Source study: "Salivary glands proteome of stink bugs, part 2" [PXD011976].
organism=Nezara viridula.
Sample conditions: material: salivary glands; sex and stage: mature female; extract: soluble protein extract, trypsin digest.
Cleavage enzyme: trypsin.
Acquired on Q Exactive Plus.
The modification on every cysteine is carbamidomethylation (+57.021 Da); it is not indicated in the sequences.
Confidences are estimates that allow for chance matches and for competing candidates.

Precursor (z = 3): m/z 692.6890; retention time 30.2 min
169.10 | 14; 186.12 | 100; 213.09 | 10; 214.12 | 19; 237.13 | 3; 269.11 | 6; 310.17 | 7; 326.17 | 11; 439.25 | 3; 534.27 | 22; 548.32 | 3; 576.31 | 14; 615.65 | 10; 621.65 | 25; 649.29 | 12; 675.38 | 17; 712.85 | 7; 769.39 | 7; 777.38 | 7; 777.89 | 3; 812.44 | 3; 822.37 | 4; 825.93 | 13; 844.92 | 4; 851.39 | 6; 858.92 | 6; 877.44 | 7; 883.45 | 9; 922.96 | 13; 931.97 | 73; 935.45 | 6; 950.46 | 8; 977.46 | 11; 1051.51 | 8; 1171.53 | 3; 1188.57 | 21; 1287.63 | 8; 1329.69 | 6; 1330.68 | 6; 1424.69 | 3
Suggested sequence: NVPDILHVHTTSIN(+0.98)SHYK
ID confidence: confident
PTMs: deamidation on N14
Elemental formula: C92H142N26O29
Precursor error: +0.8 ppm
Intensity explained: 80%
Bond coverage: 12 of 17
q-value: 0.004
Species: Nezara viridula
Measured neutral mass: 2075.045 Da
Peaks accounted for: 310.17 (y2), 534.27 (y4), 649.29 (y5), 950.46 (y8), 1051.51 (y9), 1188.57 (y10), 1287.63 (y11), 1424.69 (y12), 712.85 (y12(2+)), 769.39 (y13(2+)), 825.93 (y14(2+)), 883.45 (y15(2+)), 931.97 (y16(2+)), 621.65 (y16(3+)), 214.12 (b2), 1171.53 (y10-17), 922.96 (y16-18(2+)), 186.12 (a2), 213.09 (int(PD)), 237.13 (int(HV)), 326.17 (int(PDI)), 439.25 (int(PDIL)), 576.31 (int(PDILH)), 675.38 (int(PDILHV))